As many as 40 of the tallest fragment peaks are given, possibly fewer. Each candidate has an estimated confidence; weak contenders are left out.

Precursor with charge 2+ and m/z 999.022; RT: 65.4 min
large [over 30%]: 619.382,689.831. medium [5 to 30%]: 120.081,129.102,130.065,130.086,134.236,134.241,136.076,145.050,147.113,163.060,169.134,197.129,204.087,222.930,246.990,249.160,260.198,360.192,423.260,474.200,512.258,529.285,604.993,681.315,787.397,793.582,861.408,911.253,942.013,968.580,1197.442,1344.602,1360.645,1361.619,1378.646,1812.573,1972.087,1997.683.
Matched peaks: 147.113 -> y1, 260.198 -> y2, 423.260 -> y3, 619.382 -> y5, 529.285 -> b4, 1378.646 -> b12, 689.831 -> b12++, 129.102 -> y1-H2O, 130.086 -> y1-NH3, 512.258 -> b4-NH3, 1360.645 -> b12-H2O, 1361.619 -> b12-NH3, 681.315 -> b12-NH3++, 169.134 -> int(PV-CO), 197.129 -> int(PV), 360.192 -> int(PVY), 120.081 -> Imm-F, 136.076 -> Imm-Y
Match: RRTDLTGAFNMDPVYLK (prob. 0.90)
Modified residues: none
Elemental formula: C88H141N25O26S
Cleavages seen: 5 of 16
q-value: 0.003
Protein match: Aromatic-L-amino-acid decarboxylase (Ddc, O88533)
Position in protein: 318-334

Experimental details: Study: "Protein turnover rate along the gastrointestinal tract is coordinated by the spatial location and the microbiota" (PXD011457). Species: Mus musculus. The study measures protein turnover and expression of intestinal epithelial cell proteins in mice by in vivo stable isotope labelling over time. Five intestinal segments are compared, and germ-free mice are compared with conventionally raised mice. Sample details: fraction: SAX fraction pH 3. Protein cleavage by trypsin. Tandem mass spectra were obtained by HCD.